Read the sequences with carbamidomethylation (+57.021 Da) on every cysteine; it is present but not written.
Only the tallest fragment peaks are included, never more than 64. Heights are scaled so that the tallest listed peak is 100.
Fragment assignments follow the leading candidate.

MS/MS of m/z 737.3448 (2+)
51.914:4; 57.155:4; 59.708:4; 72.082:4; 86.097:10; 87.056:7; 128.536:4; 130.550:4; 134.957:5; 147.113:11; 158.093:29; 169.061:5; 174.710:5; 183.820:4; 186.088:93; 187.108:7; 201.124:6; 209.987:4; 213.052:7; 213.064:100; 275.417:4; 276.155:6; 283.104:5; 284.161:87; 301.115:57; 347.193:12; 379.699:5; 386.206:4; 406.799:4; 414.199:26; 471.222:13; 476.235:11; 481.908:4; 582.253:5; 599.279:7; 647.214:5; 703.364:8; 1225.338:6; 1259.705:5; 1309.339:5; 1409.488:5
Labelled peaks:
147.113 → y1 +K
276.155 → y2 +E
347.193 → y3 +A
476.235 → y4 +E
703.364 → y7 +GAV
186.088 → b2 +NA
301.115 → b3 +D
414.199 → b4 +L
471.222 → b5 +G
599.279 → b7 +GA
169.061 → b2-NH3
283.104 → b3-H2O
582.253 → b7-NH3
87.056 → a1
158.093 → a2
386.206 → a4
72.082 → imm V
86.097 → imm L/I
Leading candidate: NADLGGAGDGAVEAEK (very strong, 99%)
Modified residues: none
Chemical formula: C59H96N18O26
Mass error: +0.5 ppm
Bond coverage: 10 of 15
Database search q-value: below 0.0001
From protein: Alpha-aminoadipate reductase (CNAG_03588, J9VYK4)
Position in protein: 960-975
Protein's organism: Cryptococcus neoformans
Precursor neutral mass: 1472.675 Da
Stretches of unproven order: N1-A2, G6-A7, G8-D9, G10-V12

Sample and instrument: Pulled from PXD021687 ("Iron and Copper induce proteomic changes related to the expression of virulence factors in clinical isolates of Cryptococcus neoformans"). The sample was prepared from Cryptococcus neoformans VNI. Digestion protease: trypsin. Instrument of acquisition: Q Exactive HF.